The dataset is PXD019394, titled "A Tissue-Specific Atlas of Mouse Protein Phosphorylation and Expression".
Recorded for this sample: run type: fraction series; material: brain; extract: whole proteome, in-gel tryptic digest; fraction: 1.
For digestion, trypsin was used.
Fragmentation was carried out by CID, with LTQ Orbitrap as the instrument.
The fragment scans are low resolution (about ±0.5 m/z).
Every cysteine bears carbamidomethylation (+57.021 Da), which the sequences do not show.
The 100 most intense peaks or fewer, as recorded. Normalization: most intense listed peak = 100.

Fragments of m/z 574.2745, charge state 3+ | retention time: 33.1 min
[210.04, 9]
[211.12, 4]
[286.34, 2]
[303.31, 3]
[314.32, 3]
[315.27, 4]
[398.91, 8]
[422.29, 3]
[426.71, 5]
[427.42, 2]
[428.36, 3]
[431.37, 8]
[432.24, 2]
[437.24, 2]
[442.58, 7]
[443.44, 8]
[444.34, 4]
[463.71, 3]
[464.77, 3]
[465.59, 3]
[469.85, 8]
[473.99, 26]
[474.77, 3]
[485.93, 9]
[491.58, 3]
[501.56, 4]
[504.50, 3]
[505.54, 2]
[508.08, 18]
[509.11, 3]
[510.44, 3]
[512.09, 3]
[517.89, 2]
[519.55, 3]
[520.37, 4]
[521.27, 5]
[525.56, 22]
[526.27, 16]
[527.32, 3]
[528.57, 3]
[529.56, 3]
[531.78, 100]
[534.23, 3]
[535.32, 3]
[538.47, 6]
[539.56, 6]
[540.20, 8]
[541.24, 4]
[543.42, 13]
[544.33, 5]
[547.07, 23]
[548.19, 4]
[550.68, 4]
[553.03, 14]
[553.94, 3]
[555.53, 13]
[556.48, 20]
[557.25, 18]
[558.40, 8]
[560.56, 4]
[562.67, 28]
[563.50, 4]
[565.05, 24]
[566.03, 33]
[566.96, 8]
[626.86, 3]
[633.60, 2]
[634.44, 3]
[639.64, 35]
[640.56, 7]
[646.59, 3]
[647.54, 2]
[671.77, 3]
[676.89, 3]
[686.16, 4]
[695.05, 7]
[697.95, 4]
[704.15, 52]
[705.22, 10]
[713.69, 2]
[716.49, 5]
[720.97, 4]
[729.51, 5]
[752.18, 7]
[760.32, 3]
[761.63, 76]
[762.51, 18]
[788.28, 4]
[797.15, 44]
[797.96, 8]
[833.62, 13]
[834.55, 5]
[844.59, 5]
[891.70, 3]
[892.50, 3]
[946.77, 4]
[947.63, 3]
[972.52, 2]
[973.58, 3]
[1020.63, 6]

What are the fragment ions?
- 485.93: y9^2
- 566.03: y10^2 +C
- 639.64: y11^2 +M(ox)
- 704.15: y12^2 +E
- 761.63: y13^2 +D
- 508.08: y13^3
- 797.15: y14^2 +A
- 531.78: y14^3
- 555.53: y15^3 +A
- 315.27: b4

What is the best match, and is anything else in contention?
GAADEM(ox)CSSGLRPVVR (confidence 99%)

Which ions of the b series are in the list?
b4.

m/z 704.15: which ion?
At m/z 704.15 the ion is y12^2, which denotes the last 12 residues (EMCSSGLRPVVR), charge 2+.

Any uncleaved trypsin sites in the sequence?
No, none.

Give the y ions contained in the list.
y9, y10, y11, y12, y13, y14 and y15.